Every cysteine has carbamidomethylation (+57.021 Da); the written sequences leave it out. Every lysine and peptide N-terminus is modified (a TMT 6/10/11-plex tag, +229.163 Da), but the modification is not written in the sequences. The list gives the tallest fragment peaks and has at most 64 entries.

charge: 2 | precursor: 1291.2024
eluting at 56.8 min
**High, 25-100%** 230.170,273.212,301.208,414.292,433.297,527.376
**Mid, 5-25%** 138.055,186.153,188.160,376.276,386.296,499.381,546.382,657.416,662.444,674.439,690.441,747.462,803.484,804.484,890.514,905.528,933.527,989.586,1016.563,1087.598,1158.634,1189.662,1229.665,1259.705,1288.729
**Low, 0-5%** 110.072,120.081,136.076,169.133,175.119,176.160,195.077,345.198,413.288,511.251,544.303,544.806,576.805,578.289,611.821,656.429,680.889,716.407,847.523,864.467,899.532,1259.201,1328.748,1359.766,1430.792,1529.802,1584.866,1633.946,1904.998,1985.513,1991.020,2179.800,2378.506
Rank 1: ALIYGGEM[+15.9949]AAAVAEVSEQLGK (secure)
PTMs: oxidation on M8; Elemental formula: C108[13C]8H191N25[15N]2O36S; Theoretical neutral mass: 2580.3875 Da; Precursor error: +1.1 ppm; Intensity explained: 88%; From protein: Long-chain fatty acid transport protein 1 (Slc27a1, Q60714); Taxon: Mus musculus; Observed mass: 2580.390 Da
Ion assignments: b2 at 414.292, cleaved tag at 230.170, b1 at 301.208, b3 at 527.376, y2 at 433.297, a1 at 273.212, b4 at 690.441, y1 at 376.276, y6 at 890.514, a2 at 386.296, a3 at 499.381, b7 at 933.527, y3 at 546.382, y4 at 674.439, b5 at 747.462, b6 at 804.484, y7 at 989.586, y9 at 1189.662, y5 at 803.484, a4 at 662.444, a7 at 905.528, b9-CH4SO at 1087.598, b10-CH4SO at 1158.634, b8-CH4SO at 1016.563, y10 at 1288.729, y4-NH3 at 657.416, y11 at 1359.766, imm(Y) at 136.076, b12-CH4SO at 1328.748, prec-CH4SO²⁺ at 1259.201, y18-CH4SO at 1991.020, y4-H2O at 656.429, y12 at 1430.792

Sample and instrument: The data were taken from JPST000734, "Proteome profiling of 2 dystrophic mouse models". The sample originates from Mus musculus. Experimental condition: strain: C57BL/6 background; material: tibialis anterior muscle; health: mixed: healthy and Duchenne muscular dystrophy models; time: 80 weeks of age; multiplexed genotypes: wild type, mdx, mdx52 (3 mice each); fraction: IEF fraction 35. The proteins underwent trypsin digestion. Fragment spectra were generated by HCD and measured on Q Exactive.